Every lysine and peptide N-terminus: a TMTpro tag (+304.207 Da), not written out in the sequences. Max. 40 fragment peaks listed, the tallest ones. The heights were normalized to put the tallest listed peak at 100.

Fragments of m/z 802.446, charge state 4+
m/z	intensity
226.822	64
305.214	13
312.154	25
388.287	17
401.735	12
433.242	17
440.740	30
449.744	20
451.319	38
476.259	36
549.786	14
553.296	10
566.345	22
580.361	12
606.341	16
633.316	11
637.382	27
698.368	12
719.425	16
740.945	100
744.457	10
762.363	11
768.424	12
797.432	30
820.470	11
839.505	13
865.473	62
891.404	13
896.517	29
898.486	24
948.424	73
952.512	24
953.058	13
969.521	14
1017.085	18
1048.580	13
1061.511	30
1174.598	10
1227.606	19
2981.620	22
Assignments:
633.32 y5
762.36 y6
891.40 y7
948.42 y8
1061.51 y9
1174.60 y10
606.34 b3
719.43 b4
820.47 b5
1048.58 b7
740.95 b8^2
896.52 b11^2
953.06 b12^2
1017.09 b13^2
312.15 internal PVD
553.30 internal PVDLQ
744.46 internal DKPV
305.21 tag ion
Call: DVSLTLDKPVDLQLIGEETEVER (0.99)
Elemental formula: C128[13C]14H238N30[15N]4O48 | Intensity explained: 44% | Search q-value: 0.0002 | Species: Bdellovibrio bacteriovorus | Precursor neutral mass: 3205.755 Da
Another precursor seems to contribute: YETVTAEELLSPMADK, charge 3, m/z 802.43; its peaks: y1 451.32, y2 566.35, y3 637.38, b3 698.37, y4 768.42, b4 797.43, y5 865.47, b5 898.49, y6 952.51, b6 969.52, b8 1227.61

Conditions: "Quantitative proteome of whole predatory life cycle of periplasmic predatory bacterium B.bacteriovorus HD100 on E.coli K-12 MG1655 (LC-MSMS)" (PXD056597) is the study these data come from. The sample derives from Bdellovibrio bacteriovorus HD100. Protease used: trypsin. Instrument | Orbitrap Fusion Lumos.